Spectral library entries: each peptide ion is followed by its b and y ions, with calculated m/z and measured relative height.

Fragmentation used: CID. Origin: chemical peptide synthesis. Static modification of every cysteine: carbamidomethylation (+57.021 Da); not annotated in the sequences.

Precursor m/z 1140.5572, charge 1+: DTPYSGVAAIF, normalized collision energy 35
664.366  10 <y(7)>
720.320  30 <b(7)>
791.357  60 <b(8)>
862.394  300 <b(9)>
924.483  100 <y(9)>
975.478  1000 <b(10)>

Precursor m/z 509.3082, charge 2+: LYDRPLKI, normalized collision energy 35
260.197  80 <y(2)>
274.645  10 <b(4)++>
277.155  170 <b(2)>
371.235  60 <y(6)++>
379.713  30 <b(6)++>
392.182  120 <b(3)>
443.761  440 <b(7)++>
452.766  1000 <y(7)++>
470.334  110 <y(4)>
548.283  70 <b(4)>
626.435  170 <y(5)>
645.336  50 <b(5)>
741.462  340 <y(6)>
758.420  300 <b(6)>
886.515  120 <b(7)>
904.525  110 <y(7)>

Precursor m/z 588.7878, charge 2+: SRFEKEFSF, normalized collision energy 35
166.086  29 <y(1)>
244.140  130 <b(2)>
253.118  507 <y(2)>
324.677  72 <b(5)++>
389.198  232 <b(6)++>
391.209  116 <b(3)>
400.187  159 <y(3)>
462.732  1000 <b(7)++>
506.248  870 <b(8)++>
520.251  1000 <b(4)>
529.229  43 <y(4)>
545.272  58 <y(8)++>
648.346  812 <b(5)>
657.324  232 <y(5)>
777.389  826 <b(6)>
786.367  29 <y(6)>
924.457  681 <b(7)>
933.435  130 <y(7)>
1011.489  29 <b(8)>

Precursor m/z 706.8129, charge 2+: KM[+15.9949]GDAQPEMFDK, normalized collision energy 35
262.140  100 <y(2)>
276.138  50 <b(2)>
409.208  150 <y(3)>
448.186  200 <b(4)>
502.712  50 <b(9)++>
519.223  150 <b(5)>
540.249  200 <y(4)>
540.737  300 <y(9)++>
633.760  100 <b(11)++>
642.765  400 <y(11)++>
647.282  400 <b(6)>
669.291  100 <y(5)>
766.344  1000 <y(6)>
873.377  150 <b(8)>
894.403  100 <y(7)>
965.440  500 <y(8)>
1004.418  100 <b(9)>
1080.467  150 <y(9)>
1137.488  400 <y(10)>
1151.486  100 <b(10)>
1266.513  250 <b(11)>
1284.524  500 <y(11)>

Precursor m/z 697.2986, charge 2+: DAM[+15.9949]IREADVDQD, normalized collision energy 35
262.103  50 <y(2)>
334.107  50 <b(3)>
377.130  250 <y(3)>
459.703  50 <b(8)++>
476.199  75 <y(4)>
509.237  125 <b(9)++>
530.749  25 <y(9)++>
566.751  200 <b(10)++>
591.226  175 <y(5)>
603.292  175 <b(5)>
604.267  75 <y(10)++>
630.780  450 <b(11)++>
639.785  125 <y(11)++>
662.263  125 <y(6)>
732.334  75 <b(6)>
791.305  75 <y(7)>
803.372  325 <b(7)>
918.399  275 <b(8)>
947.406  75 <y(8)>
1017.467  1000 <b(9)>
1060.491  50 <y(9)>
1132.494  175 <b(10)>

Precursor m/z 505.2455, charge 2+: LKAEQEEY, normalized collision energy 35
182.081  430 <y(1)>
242.186  220 <b(2)>
311.124  60 <y(2)>
313.223  20 <b(3)>
350.187  20 <b(6)++>
414.709  330 <b(7)++>
440.166  100 <y(3)>
442.266  150 <b(4)>
568.225  130 <y(4)>
570.325  200 <b(5)>
697.268  20 <y(5)>
699.367  230 <b(6)>
768.305  340 <y(6)>
828.410  1000 <b(7)>
896.400  20 <y(7)>

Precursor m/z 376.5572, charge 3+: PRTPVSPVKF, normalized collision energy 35
166.086  150 <y(1)>
197.128  10 <y(3)++>
226.634  80 <b(4)++>
245.655  590 <y(4)++>
254.161  30 <b(2)>
276.169  490 <b(5)++>
289.171  520 <y(5)++>
294.181  70 <y(2)>
319.685  1000 <b(6)++>
355.209  50 <b(3)>
368.211  180 <b(7)++>
393.250  70 <y(3)>
417.745  10 <b(8)++>
437.755  20 <y(8)++>
481.793  320 <b(9)++>
490.302  840 <y(4)>
515.806  20 <y(9)++>
551.330  390 <b(5)>
577.334  620 <y(5)>
638.362  160 <b(6)>
834.483  20 <b(8)>

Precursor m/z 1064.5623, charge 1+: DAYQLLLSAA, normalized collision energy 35
591.277  19 <b(5)>
704.361  148 <b(6)>
817.445  463 <b(7)>
904.477  444 <b(8)>
975.515  1000 <b(9)>

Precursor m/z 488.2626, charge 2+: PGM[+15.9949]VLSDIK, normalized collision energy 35
147.113  40 <y(1)>
155.081  30 <b(2)>
260.197  670 <y(2)>
302.117  110 <b(3)>
375.224  30 <y(3)>
401.185  110 <b(4)>
411.225  30 <y(7)++>
462.256  120 <y(4)>
514.269  100 <b(5)>
575.340  150 <y(5)>
601.301  20 <b(6)>
674.408  130 <y(6)>
716.328  1000 <b(7)>
821.444  110 <y(7)>
829.412  50 <b(8)>
878.465  110 <y(8)>

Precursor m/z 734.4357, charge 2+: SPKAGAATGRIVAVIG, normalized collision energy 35
384.224  20 <b(4)>
449.249  10 <b(10)++>
505.791  10 <b(11)++>
512.283  20 <b(6)>
542.827  20 <y(12)++>
555.325  90 <b(12)++>
571.381  10 <y(6)>
583.320  40 <b(7)>
590.844  160 <b(13)++>
640.378  1000 <b(14)++>
642.393  200 <y(14)++>
684.367  60 <b(8)>
696.920  700 <b(15)++>
784.504  40 <y(8)>
885.552  50 <y(9)>
897.490  20 <b(10)>
956.589  30 <y(10)>
1010.574  30 <b(11)>
1027.626  10 <y(11)>
1084.647  60 <y(12)>
1109.643  40 <b(12)>
1155.684  40 <y(13)>
1180.680  30 <b(13)>
1279.748  10 <b(14)>

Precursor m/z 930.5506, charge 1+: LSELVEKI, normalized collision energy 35
330.166  290 <b(3)>
389.239  150 <y(3)>
443.250  280 <b(4)>
488.308  130 <y(4)>
542.318  420 <b(5)>
601.392  250 <y(5)>
671.361  540 <b(6)>
730.435  110 <y(6)>
799.456  570 <b(7)>
817.467  1000 <y(7)>

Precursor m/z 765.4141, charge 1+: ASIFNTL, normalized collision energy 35
272.160  20 <b(3)>
347.193  60 <y(3)>
419.229  90 <b(4)>
494.261  170 <y(4)>
533.272  240 <b(5)>
607.345  110 <y(5)>
634.320  1000 <b(6)>
694.377  70 <y(6)>